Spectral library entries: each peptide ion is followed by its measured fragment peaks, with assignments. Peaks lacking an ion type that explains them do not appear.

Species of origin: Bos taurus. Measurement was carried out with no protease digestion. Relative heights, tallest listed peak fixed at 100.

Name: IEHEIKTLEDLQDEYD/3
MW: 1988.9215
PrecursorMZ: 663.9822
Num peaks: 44
101.071 2 imm Q
102.055 4 imm E
110.071 1 imm H
116.034 1 y(1)-18
134.045 16 y(1)
136.075 60 imm Y
215.139 2 a(2)
217.081 1 int. ED-28
243.133 2 b(2)
244.092 3 int. QD
245.076 6 int. ED
279.096 1 y(2)-18
297.107 26 y(2)
355.124 1 int. QDE-18
357.176 1 int. DLQ
358.159 1 int. LED
373.134 2 int. QDE
380.191 5 b(3)
408.139 2 y(3)-18
472.203 1 int. DLQD
486.219 2 int. EDLQ
509.234 6 b(4)
622.317 9 b(5)
773.890 2 b(13)-18(2+)
851.465 2 b(7)
964.542 4 b(8)
1093.588 7 b(9)
1190.597 5 b(10)-18
1208.614 24 b(10)
1293.700 7 a(11)
1303.681 1 b(11)-18
1321.696 29 b(11)
1421.763 3 a(12)
1422.766 4 a(12) M+1
1431.742 5 b(12)-18
1449.746 31 b(12)
1547.757 13 b(13)-17
1564.779 100 b(13)
1665.831 16 a(14)
1675.809 13 b(14)-18
1693.822 81 b(14)
1828.889 2 a(15)
1839.867 2 b(15)-17
1856.880 10 b(15)
Confidence in the match: near certain

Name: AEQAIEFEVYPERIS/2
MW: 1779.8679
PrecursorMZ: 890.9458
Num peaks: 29
101.071 4 imm Q
136.075 1 imm Y
173.091 2 a(2)
200.103 4 int. QA
201.086 6 b(2)
311.135 3 b(3)-18
313.186 3 int. QAI
329.144 22 b(3)
372.186 3 a(4)
375.234 5 y(3)
400.181 36 b(4)
442.229 5 int. EQAI
485.273 5 a(5)
496.284 3 int. PERI
513.266 8 b(5)
601.328 55 y(5)
642.307 7 b(6)
764.390 44 y(6)
789.376 6 b(7)
863.458 23 y(7)
918.419 10 b(8)
992.502 37 y(8)
1017.488 12 b(9)
1139.569 61 y(9)
1180.545 4 b(10)
1250.603 5 y(10)-18
1268.613 100 y(10)
1381.692 42 y(11)
1452.734 32 y(12)
Confidence in the match: near certain

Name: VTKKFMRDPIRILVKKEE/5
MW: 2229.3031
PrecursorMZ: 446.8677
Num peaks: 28
102.055 4 imm E
120.080 1 imm F
130.049 2 y(1)-18
148.060 6 y(1)
173.128 5 a(2)
201.123 2 b(2)
212.139 2 int. TK-18
230.149 3 int. TK
257.196 2 int. KK
259.091 6 y(2)-18
277.101 1 y(2)
405.196 6 y(3)
503.776 6 b(8)(2+)
533.289 3 y(4)
550.241 5 int. FMRD
677.401 4 y(16)(3+)
692.480 2 int. PIRILV
1006.546 2 b(8)
1206.751 4 y(10)-18
1224.762 62 y(10)
1598.957 7 b(13)
1773.995 21 y(14)
1885.074 17 y(15)-17
1902.090 100 y(15)
2013.161 26 y(16)-17
2030.185 24 y(16)
2113.213 34 y(17)-18
2131.230 99 y(17)
Confidence in the match: near certain

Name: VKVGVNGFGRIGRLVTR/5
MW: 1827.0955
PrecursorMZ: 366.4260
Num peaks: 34
112.086 2 imm R-17
120.080 14 imm F
129.102 28 int. VG-28
157.096 4 int. VG
210.159 3 b(2)-18
211.143 2 b(2)-17
214.118 1 int. VN
256.164 1 int. VGV
276.165 3 y(2)
285.191 2 int. KVG
310.211 2 b(3)-17
356.264 12 a(4)
375.234 3 y(3)
384.259 3 b(4)
477.302 2 y(8)-17(2+)
488.316 6 y(4)
616.373 2 y(11)(2+)
684.411 4 y(6)-17
701.437 6 y(6)
714.415 1 y(13)-17(2+)
814.520 6 y(7)
1010.618 47 y(9)-17
1027.642 21 y(9)
1157.688 9 y(10)-17
1174.711 13 y(10)
1214.709 18 y(11)-17
1231.731 50 y(11)
1328.750 55 y(12)-17
1345.771 80 y(12)
1444.841 10 y(13)
1484.842 32 y(14)-17
1501.863 100 y(14)
1583.902 18 y(15)-17
1600.931 60 y(15)
Confidence in the match: near certain

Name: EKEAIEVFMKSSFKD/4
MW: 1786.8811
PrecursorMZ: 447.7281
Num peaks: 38
102.055 9 a(1)
120.081 29 imm F
201.123 15 int. EV-28
219.148 9 int. VF-28
229.117 4 int. EV
240.133 9 b(2)-18
243.134 6 int. IE
247.143 5 int. VF
251.121 8 int. FM-28
258.144 3 b(2)
260.142 4 int. MK
262.138 7 y(2)
276.170 2 int. FK
279.115 3 int. FM
311.170 3 int. KEA-18
329.182 2 int. KEA
330.495 3 y(8)(3+)
356.185 5 y(6)(2+)
363.517 2 y(9)(3+)
369.175 11 b(3)-18
376.185 2 int. EVF
387.187 3 b(3)
409.206 3 y(3)
440.212 35 b(4)-18
450.234 3 int. KSSF
458.222 10 b(4)
543.312 7 a(5)
553.295 9 b(5)-18
571.303 2 b(5)
583.271 18 y(5)
682.336 6 b(6)-18
700.348 9 b(6)
711.365 27 y(6)
842.406 50 y(7)
989.473 100 y(8)
1088.540 36 y(9)
1199.575 40 y(10)-18
1217.585 28 y(10)
Confidence in the match: near certain

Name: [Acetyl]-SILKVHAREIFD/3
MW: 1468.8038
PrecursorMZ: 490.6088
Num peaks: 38
102.055 2 a(1)
110.071 2 imm H
116.034 1 y(1)-18
120.081 23 imm F
130.050 4 b(1)
134.045 14 y(1)
225.123 9 b(2)-18
242.185 4 int. LK
243.133 4 b(2)
281.112 9 y(2)
341.253 1 int. LKV
356.217 3 b(3)
530.301 1 b(9)-17(2+)
583.380 3 b(5)
679.340 3 y(5)
692.444 1 a(6)
720.441 5 b(6)
750.376 16 y(6)
869.419 1 y(7)-18
887.434 24 y(7)
919.580 5 a(8)
947.574 16 b(8)
986.502 20 y(8)
1048.620 5 a(9)
1076.617 41 b(9)
1096.589 3 y(9)-18
1114.596 39 y(9)
1161.707 39 a(10)
1171.691 6 b(10)-18
1189.703 86 b(10)
1209.669 9 y(10)-18
1227.680 100 y(10)
1308.774 23 a(11)
1318.761 3 b(11)-18
1322.751 2 y(11)-18
1336.770 31 b(11)
1340.764 52 y(11)
1469.805 63 prec
Confidence in the match: near certain